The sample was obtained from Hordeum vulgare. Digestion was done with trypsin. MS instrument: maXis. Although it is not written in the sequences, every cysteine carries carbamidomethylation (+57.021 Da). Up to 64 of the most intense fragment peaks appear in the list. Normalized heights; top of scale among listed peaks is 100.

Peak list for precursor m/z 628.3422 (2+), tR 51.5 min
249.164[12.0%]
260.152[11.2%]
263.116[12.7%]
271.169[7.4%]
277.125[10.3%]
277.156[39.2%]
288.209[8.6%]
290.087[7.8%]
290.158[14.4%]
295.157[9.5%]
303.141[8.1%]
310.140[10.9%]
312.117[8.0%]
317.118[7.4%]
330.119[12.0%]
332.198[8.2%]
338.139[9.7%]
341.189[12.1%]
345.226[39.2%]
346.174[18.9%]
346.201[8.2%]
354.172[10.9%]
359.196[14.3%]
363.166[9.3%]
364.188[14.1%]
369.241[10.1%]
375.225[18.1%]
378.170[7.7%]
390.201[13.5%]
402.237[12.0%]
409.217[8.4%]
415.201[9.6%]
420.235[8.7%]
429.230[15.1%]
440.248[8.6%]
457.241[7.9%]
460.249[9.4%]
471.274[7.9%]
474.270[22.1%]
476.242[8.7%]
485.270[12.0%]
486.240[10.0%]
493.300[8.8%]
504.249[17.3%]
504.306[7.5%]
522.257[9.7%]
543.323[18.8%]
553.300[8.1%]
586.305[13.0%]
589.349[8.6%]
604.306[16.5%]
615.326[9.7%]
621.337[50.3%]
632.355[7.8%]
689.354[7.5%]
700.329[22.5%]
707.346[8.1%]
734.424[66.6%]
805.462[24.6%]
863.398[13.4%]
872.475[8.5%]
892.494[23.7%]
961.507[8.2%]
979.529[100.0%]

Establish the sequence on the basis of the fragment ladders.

For precursor m/z 628.3422 and charge 2+: neutral mass 1254.670 Da.

Reading the y ions from the C-terminus, with water plus a proton (19.018) as the start:
y2 288.209: +269.191 = a gap that may be L/I + R (this step gives no order)
y3 345.226: +57.017 = G
y4 474.270: +129.044 = E
y5 621.337: +147.067 = F
y6 734.424: +113.087 = L/I
y7 805.462: +71.038 = A
y8 892.494: +87.032 = S
y9 979.529: +87.035 = S
Delta mass, final y ion to intact peptide (MH+): 276.15 = a gap that may be L/I + Y (this step gives no order)

The b-ion series, read from the N-terminus, with a start of 1.007 (one proton):
b2 277.156: +276.149 = a gap that may be L/I + Y (this step gives no order)
b3 364.188: +87.032 = S
b5 522.257: +158.069 = a gap that may be A + S, or G + T (this step gives no order)

Putting the steps together: [276.149 Da]SSALFEG[269.191 Da]. This is not a full sequence. Mass does not tell L from I, so L stands for either.

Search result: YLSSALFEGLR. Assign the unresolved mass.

- YL: calculated 276.147, observed 276.149
- LR: calculated 269.185, observed 269.191
Total: 1254.661 Da calculated, 1254.670 Da from the precursor.

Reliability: firm
Peaks accounted for:
- y2, 288.21
- y3, 345.23
- y4, 474.27
- y5, 621.34
- y6, 734.42
- y7, 805.46
- y8, 892.49
- y9, 979.53
- b2, 277.16
- b3, 364.19
- b5, 522.26
- y4-NH3, 457.24
- y5-NH3, 604.31
- y9-H2O, 961.51
- b3-H2O, 346.17
- b5-H2O, 504.25
- a2, 249.16
- internal ALF, 332.20
- internal LSSA, 359.20